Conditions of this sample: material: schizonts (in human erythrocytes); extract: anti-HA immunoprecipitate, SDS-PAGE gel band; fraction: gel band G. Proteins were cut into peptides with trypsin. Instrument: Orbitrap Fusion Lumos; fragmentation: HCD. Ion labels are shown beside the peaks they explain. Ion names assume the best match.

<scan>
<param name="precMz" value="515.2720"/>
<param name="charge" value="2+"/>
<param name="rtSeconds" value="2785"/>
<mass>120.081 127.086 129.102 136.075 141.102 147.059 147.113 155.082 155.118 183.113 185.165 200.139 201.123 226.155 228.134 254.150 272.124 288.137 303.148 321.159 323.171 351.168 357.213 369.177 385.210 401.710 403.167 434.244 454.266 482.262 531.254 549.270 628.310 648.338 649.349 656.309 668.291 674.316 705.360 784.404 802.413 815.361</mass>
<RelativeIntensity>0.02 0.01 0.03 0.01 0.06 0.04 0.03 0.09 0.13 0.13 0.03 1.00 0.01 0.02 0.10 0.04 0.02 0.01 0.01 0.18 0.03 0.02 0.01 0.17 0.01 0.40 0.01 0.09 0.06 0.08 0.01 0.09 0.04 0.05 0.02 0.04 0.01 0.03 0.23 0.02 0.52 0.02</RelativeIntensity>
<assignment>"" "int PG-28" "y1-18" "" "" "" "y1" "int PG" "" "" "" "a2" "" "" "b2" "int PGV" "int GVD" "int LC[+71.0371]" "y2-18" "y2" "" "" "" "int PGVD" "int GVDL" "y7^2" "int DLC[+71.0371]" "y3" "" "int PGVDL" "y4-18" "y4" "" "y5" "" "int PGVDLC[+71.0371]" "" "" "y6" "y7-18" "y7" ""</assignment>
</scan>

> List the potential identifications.
NIPGVDLC[+71.0371]K (0.90)

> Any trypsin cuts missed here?
The peptide contains none.

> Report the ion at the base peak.
m/z 200.139 is a2: the first 2 residues (NI), charge 1+, minus CO.

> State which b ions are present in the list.
b2.